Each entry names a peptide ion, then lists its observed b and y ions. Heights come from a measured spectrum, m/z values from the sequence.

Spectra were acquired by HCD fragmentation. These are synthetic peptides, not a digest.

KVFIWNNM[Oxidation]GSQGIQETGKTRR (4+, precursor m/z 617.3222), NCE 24
989.979; 3 y17²⁺
902.488; 6 b7
896.940; 4 y16²⁺
839.918; 11 y15²⁺
788.445; 9 b6
782.897; 17 y14²⁺
747.039; 4 y19³⁺
709.379; 100 y13²⁺
698.017; 8 y18³⁺
680.868; 20 y12²⁺
674.402; 11 b5
661.322; 3 b11²⁺
660.322; 26 y17³⁺
637.352; 41 y11²⁺
598.295; 18 y16³⁺
573.323; 39 y10²⁺
560.281; 21 y15³⁺
544.812; 5 y9²⁺
525.266; 17 b8²⁺
522.267; 9 y14³⁺
488.323; 20 b4
488.270; 4 y8²⁺
473.255; 4 y13³⁺
454.248; 4 y12³⁺
451.748; 8 b7²⁺
425.237; 2 y11³⁺
424.241; 1 y7²⁺
375.239; 8 b3
359.720; 2 y6²⁺
337.705; 2 b5²⁺
228.171; 5 b2
175.119; 4 y1

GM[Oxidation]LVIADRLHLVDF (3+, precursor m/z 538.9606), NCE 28
1198.658; 4 y10
1085.574; 4 y9
1014.537; 2 y8
725.398; 11 b13²⁺
705.909; 100 y12²⁺
667.884; 7 b12²⁺
649.367; 56 y11²⁺
630.325; 3 y5
618.350; 10 b11²⁺
599.833; 42 y10²⁺
561.808; 9 b10²⁺
543.291; 8 y9²⁺
493.266; 3 y4
417.217; 6 b4
380.182; 5 y3
318.148; 19 b3
281.113; 25 y2
205.064; 51 b2
166.086; 21 y1

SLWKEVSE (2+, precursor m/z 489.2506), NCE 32
890.462; 2 y7
830.441; 5 b7
777.378; 100 y6
743.409; 18 b6
644.340; 22 b5
591.298; 47 y5
515.298; 16 b4
463.203; 7 y4
445.735; 2 y7²⁺
389.193; 3 y6²⁺
387.203; 8 b3
334.161; 2 y3
235.092; 63 y2
201.123; 40 b2
148.060; 59 y1

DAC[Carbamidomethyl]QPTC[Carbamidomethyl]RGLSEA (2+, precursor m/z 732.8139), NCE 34
1246.530; 1 b11
1159.498; 3 b10
1118.526; 9 y10
1046.414; 2 b9
990.467; 100 y9
989.393; 2 b8
893.415; 7 y8
792.367; 6 y7
632.336; 3 y6
495.737; 4 y9²⁺
475.161; 2 b4
347.102; 28 b3
306.130; 4 y3
219.098; 2 y2
187.071; 16 b2

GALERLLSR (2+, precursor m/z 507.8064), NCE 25
840.494; 54 b8
753.462; 30 b7
640.378; 10 b6
527.294; 5 b5
488.319; 20 y4
443.777; 11 y7²⁺
375.235; 9 y3
371.193; 5 b4
322.714; 100 y5²⁺
262.151; 22 y2
242.150; 16 b3
175.119; 57 y1
129.066; 8 b2

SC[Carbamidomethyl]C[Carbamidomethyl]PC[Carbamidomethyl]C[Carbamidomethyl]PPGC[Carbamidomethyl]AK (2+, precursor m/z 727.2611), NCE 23
1307.409; 2 b11
1236.372; 3 b10
1206.452; 21 y10
1046.422; 100 y9
949.369; 5 y8
922.267; 2 b7
825.215; 16 b6
789.338; 10 y7
683.745; 4 y11²⁺
665.184; 4 b5
629.308; 50 y6
603.730; 82 y10²⁺
532.255; 7 y5
523.714; 18 y9²⁺
475.188; 1 y8²⁺
435.202; 2 y4
408.101; 38 b3
378.181; 2 y3
248.070; 21 b2
218.150; 4 y2
147.113; 3 y1

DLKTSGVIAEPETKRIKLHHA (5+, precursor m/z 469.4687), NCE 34
1103.680; 5 y9
821.973; 1 y14²⁺
765.431; 28 y13²⁺
729.912; 18 y12²⁺
701.383; 17 b7
665.391; 100 y11²⁺
616.865; 12 y10²⁺
605.352; 2 y5
602.314; 34 b6
600.348; 2 y16³⁺
581.341; 2 y15³⁺
552.343; 22 y9²⁺
548.318; 8 y14³⁺
545.293; 2 b5
510.623; 11 y13³⁺
501.820; 3 y8²⁺
486.944; 2 y12³⁺
477.257; 3 y4
458.261; 4 b4
443.930; 98 y11³⁺
437.772; 2 y7²⁺
368.565; 3 y9³⁺
364.173; 11 y3
357.213; 3 b3
301.661; 1 b6²⁺
229.118; 6 b2
227.114; 52 y2

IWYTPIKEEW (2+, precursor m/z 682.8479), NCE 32
1251.604; 4 y9
1160.599; 8 b9
1065.525; 34 y8
1031.556; 3 b8
902.462; 34 y7
801.414; 91 y6
704.361; 7 y5
661.334; 1 b5
591.277; 46 y4
564.282; 5 b4
463.234; 12 b3
401.211; 6 y6²⁺
300.171; 100 b2
205.097; 19 y1

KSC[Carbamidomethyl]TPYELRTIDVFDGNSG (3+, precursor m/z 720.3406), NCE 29
998.975; 37 b17²⁺
941.954; 35 b16²⁺
913.443; 54 b15²⁺
866.371; 6 b7
855.930; 42 b14²⁺
782.395; 100 b13²⁺
732.861; 78 b12²⁺
675.348; 13 b11²⁺
618.806; 3 b10²⁺
568.282; 8 b9²⁺
477.213; 8 b4
449.163; 4 y5
334.136; 3 y4
277.114; 7 y3
216.134; 5 b2
163.071; 44 y2